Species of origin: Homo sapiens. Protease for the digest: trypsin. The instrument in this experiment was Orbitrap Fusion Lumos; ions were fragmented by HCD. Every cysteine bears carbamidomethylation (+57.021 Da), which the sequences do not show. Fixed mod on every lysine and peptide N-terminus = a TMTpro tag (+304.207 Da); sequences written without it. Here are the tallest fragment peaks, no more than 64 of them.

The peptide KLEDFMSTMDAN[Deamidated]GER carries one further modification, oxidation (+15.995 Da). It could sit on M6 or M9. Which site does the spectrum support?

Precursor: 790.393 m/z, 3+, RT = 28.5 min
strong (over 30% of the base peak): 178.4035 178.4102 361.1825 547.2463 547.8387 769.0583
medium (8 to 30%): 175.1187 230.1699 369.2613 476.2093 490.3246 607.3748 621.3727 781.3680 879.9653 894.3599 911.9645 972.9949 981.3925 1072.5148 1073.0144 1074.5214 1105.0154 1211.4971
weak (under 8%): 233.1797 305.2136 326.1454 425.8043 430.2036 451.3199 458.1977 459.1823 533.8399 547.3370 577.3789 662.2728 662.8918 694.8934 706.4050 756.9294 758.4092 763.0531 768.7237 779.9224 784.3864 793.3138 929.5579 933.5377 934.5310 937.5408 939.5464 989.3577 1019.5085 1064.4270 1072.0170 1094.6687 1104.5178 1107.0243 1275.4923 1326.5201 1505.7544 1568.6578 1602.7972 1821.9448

Ion evidence (y7+ at 793.3138, y8+ at 894.3599 and y9+ at 981.3925) fits M6, not M9. It sits on M6: KLEDFM[Oxidation]STMDAN[Deamidated]GER.

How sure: 0.99
Explained peaks: 175.1187 is y1+, 305.2136 is cleaved tag, 361.1825 is y3+, 369.2613 is b1++, 425.8043 is b2++, 458.1977 is y4-H2O+, 459.1823 is y4-NH3+, 476.2093 is y4+, 490.3246 is b3++, 547.2463 is y5+, 547.8387 is b4++, 621.3727 is b5++, 662.2728 is y6+, 694.8934 is b6++, 769.0583 is p-CH4SO+++, 779.9224 is b8-H2O++, 784.3864 is p-H2O+++, 793.3138 is y7+, 894.3599 is y8+, 911.9645 is b10++, 981.3925 is y9+, 1064.4270 is y10-CH4SO+, 1094.6687 is b4+, 1211.4971 is y11-CH4SO+, 1275.4923 is y11+, 1326.5201 is y12-CH4SO+, 1568.6578 is y14-CH4SO+